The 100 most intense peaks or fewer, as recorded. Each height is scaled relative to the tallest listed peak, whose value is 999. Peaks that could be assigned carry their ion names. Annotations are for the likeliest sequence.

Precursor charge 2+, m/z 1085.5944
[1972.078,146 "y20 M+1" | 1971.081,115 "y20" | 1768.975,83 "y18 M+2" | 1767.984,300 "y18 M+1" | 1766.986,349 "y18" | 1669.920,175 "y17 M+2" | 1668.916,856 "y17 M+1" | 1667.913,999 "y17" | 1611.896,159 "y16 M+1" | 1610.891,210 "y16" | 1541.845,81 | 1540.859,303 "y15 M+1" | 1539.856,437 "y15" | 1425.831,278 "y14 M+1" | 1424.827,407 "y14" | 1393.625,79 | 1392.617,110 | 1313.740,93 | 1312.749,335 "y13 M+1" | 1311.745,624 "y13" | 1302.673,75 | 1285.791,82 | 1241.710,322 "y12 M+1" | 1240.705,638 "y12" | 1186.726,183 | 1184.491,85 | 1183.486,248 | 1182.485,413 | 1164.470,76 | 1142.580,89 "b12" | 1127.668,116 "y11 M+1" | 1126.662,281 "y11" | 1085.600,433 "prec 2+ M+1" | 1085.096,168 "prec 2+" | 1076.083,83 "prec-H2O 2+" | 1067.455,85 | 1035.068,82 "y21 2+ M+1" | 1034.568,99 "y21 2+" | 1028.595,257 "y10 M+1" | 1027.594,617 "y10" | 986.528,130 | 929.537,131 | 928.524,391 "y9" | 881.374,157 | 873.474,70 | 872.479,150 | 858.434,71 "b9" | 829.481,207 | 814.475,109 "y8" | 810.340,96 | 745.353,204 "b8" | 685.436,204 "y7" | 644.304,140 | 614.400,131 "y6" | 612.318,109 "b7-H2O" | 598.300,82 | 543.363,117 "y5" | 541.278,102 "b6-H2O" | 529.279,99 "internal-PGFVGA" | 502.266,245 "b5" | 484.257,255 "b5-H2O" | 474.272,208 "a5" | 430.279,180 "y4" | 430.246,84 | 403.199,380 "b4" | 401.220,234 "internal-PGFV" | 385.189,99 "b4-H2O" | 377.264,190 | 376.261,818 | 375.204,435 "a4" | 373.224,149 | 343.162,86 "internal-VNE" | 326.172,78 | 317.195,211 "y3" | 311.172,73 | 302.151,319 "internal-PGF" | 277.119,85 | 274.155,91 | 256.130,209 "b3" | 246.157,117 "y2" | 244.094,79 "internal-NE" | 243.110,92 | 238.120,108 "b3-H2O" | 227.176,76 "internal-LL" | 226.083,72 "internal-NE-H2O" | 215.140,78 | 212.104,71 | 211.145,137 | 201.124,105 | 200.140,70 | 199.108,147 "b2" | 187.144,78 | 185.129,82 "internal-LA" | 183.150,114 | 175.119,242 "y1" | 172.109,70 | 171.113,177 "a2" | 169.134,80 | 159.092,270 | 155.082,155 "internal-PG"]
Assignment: TPGFVGADLANVVNEAALLAAR via the M+1 peak
Reliability: 99%
Monoisotopic mass: 2168.1590 Da
Cleavages seen: 21 of 21
Measured neutral mass: 2169.174 Da (M+1 peak)

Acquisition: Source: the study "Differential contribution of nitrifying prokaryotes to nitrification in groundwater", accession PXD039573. Experimental condition: material: groundwater filter biomass (0.2 µm); setting: karstic carbonate rock aquifer groundwater; extract: phenol-chloroform protein extract, in-gel tryptic digest. Digested with trypsin. Mass spectrometer: Q Exactive HF. Fragmentation method: HCD.